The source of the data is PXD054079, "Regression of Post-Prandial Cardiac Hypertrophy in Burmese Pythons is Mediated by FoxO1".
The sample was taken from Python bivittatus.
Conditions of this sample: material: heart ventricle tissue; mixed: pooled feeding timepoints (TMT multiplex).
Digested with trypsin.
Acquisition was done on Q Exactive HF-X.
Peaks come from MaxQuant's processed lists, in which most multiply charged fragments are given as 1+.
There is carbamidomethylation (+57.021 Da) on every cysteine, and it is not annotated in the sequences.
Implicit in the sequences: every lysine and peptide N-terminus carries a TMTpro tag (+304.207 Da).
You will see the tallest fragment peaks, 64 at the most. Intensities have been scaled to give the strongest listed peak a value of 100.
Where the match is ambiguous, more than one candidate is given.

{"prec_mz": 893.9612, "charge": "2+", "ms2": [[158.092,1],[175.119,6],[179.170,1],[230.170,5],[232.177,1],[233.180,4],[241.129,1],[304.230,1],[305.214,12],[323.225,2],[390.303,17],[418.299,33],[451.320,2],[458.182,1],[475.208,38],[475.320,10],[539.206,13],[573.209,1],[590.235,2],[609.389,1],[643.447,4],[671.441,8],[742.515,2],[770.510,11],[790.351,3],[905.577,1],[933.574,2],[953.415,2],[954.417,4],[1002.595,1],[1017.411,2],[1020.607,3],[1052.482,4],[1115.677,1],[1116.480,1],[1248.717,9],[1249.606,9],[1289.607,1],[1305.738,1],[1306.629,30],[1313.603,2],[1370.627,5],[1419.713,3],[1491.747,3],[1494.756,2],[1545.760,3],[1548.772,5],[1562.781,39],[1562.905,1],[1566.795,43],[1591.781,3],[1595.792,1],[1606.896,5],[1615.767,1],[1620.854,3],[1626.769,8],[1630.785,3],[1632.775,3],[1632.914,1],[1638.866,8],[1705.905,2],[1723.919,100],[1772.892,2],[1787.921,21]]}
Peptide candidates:
1. IGPVVYSIDGCM[+15.9949]R [high, 99%]
Calculated monoisotopic mass: 1785.9078 Da; Mass error: +0.0 ppm; Bond coverage: 9 of 12; Protein match: Laminin subunit alpha-2 (LAMA2, A0A9F5ICV6); Location: 2385-2397; Residues the ladder does not order: P3-V4, I8-D9, C11-M12
Peak labels:
y4-CH4SO: 475.208
b1: 418.299
a1: 390.303
y4: 539.206
intact tag: 305.214
b5: 770.510
b2: 475.320
b9: 1248.717
b4: 671.441
y1: 175.119
y9-CH4SO: 1052.482
a4: 643.447
y7-CH4SO: 790.351
b7: 1020.607
y8-CH4SO: 953.415
b6: 933.574
a5: 742.515
y8: 1017.411
y5-CH4SO: 590.235
b10: 1305.738
b7-H2O: 1002.595
a6: 905.577
y9: 1116.480
b8-H2O: 1115.677
y1-NH3: 158.092